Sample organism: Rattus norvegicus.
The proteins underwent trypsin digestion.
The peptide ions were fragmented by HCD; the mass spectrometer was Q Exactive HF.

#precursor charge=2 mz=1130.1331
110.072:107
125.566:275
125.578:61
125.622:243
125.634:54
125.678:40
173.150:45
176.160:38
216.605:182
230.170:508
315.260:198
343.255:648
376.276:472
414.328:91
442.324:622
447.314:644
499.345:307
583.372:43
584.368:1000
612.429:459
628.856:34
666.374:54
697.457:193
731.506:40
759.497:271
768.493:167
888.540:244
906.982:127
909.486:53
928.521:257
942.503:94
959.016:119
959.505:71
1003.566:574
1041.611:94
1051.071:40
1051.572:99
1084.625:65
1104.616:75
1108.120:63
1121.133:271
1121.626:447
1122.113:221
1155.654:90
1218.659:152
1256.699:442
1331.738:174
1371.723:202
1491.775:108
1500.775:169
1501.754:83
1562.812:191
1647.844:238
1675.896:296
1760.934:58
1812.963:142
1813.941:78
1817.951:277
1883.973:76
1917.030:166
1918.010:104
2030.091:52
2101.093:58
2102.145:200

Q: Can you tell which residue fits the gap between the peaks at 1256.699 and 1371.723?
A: The step is 115.024; aspartate (D) has residue mass 115.027 and matches it.

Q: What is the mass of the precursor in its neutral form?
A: The calculation (m/z − 1.00728) × 2 returns 2258.252 Da.

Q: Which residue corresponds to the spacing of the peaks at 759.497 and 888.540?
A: A difference of 129.043 is observed; it matches glutamate (E), residue mass 129.043.

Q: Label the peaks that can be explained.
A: y3 584.368; b1 343.255; y2 447.314; b2 442.324; b7 1003.566; cleaved tag 230.170; y1 376.276; b4 612.429; precursor-NH3^2 1121.626; y9 1256.699; b3 499.345; b13 1675.896; y14 1817.951; b5 759.497; precursor-H2O^2 1121.133; y6 928.521; b6 888.540; y12 1647.844; y10 1371.723; a1 315.260; y4 697.457; b12 1562.812; b10 1331.738; y11 1500.775; y5 768.493; y15 1917.030; b9 1218.659; b14 1812.963; b14^2 906.982; y15^2 959.016; b11 1491.775; imm. H 110.072; y7 1041.611; b15^2 942.503; a2 414.328; y8 1155.654; b8 1104.616; y13 1760.934; y14^2 909.486; a5 731.506; y9^2 628.856

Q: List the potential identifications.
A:
  [+229.1629]-LVGLFEDTNLC[+57.0215]AIHAK[+229.1629], 0.99

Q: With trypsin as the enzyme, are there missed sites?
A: Missed sites: 0.